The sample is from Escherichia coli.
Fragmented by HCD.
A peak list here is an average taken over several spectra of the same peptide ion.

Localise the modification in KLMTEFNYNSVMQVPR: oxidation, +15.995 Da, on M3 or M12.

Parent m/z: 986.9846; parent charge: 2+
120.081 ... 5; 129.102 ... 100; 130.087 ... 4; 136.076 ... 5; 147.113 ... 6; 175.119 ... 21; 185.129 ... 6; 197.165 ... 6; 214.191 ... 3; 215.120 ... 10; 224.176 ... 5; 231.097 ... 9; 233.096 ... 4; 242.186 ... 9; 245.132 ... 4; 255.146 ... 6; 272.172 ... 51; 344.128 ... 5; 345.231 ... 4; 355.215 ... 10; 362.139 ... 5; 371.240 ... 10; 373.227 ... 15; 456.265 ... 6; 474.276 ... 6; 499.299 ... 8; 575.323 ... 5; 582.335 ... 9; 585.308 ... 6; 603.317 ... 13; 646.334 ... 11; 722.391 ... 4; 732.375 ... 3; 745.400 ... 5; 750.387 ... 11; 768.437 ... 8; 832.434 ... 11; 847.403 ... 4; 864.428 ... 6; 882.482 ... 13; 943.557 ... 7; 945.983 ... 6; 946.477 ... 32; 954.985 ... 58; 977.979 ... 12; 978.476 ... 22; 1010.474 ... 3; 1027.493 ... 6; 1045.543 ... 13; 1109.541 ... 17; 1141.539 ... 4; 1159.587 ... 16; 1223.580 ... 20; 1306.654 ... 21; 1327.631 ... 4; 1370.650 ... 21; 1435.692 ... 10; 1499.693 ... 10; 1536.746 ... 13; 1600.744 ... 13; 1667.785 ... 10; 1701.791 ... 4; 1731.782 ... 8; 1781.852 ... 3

Result: site M12, KLMTEFNYNSVM(+15.99)QVPR. A fit to y8 at 946.477, y10 at 1223.580 and y11 at 1370.650 is obtained with M12 and not with M3.

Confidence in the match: high
Peaks accounted for:
- imm F, 120.081
- imm Y, 136.076
- y1, 175.119
- a2, 214.191
- b2-H2O, 224.176
- int TE, 231.097
- int MT, 233.096
- b2, 242.186
- int LM, 245.132
- y2-NH3, 255.146
- y2, 272.172
- int MTE-H2O, 344.128
- a3, 345.231
- b3-H2O, 355.215
- int MTE, 362.139
- y3, 371.240
- b3, 373.227
- b4-H2O, 456.265
- b4, 474.276
- y4, 499.299
- a5, 575.323
- y5-CH4SO, 582.335
- b5-H2O, 585.308
- b5, 603.317
- y5, 646.334
- a6, 722.391
- b6-H2O, 732.375
- y6, 745.400
- b6, 750.387
- y7-CH4SO, 768.437
- y7, 832.434
- b7-NH3, 847.403
- b7, 864.428
- y8-CH4SO, 882.482
- y8, 946.477
- parent-CH4SO++, 954.985
- parent-H2O++, 977.979
- parent-NH3++, 978.476
- b8-NH3, 1010.474
- b8, 1027.493
- y9-CH4SO, 1045.543
- y9, 1109.541
- b9, 1141.539
- y10-CH4SO, 1159.587
- y10, 1223.580
- y11-CH4SO, 1306.654
- b11, 1327.631
- y11, 1370.650
- y12-CH4SO, 1435.692
- y12, 1499.693
- y13-CH4SO, 1536.746
- y13, 1600.744
- y14-CH4SO, 1667.785
- b14, 1701.791
- y14, 1731.782